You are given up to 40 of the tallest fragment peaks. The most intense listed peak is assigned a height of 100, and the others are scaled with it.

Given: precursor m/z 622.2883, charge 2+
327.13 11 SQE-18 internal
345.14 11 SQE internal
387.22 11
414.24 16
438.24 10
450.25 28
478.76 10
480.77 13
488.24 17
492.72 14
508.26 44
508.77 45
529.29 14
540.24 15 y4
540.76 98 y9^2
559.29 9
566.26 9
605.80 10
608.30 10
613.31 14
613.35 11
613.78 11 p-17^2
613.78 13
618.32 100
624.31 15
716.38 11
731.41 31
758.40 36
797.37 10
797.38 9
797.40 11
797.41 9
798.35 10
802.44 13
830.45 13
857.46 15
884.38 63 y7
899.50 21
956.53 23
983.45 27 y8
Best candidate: YPVSQEFMDK - highly likely
PTMs: none | Calculated monoisotopic mass: 1242.5591 Da | Backbone bonds with an ion: 4 of 9 | Measured neutral mass: 1242.562 Da | Stretches of unproven order: S4-E6, F7-K10

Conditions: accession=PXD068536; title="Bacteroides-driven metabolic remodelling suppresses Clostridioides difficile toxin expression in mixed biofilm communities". Source organism: Phocaeicola dorei CL02T00C15. Conditions of this sample: strain: CL02T00C15; medium: SAB+ broth. Cleavage enzyme: trypsin. Note that the instrument was timsTOF Pro.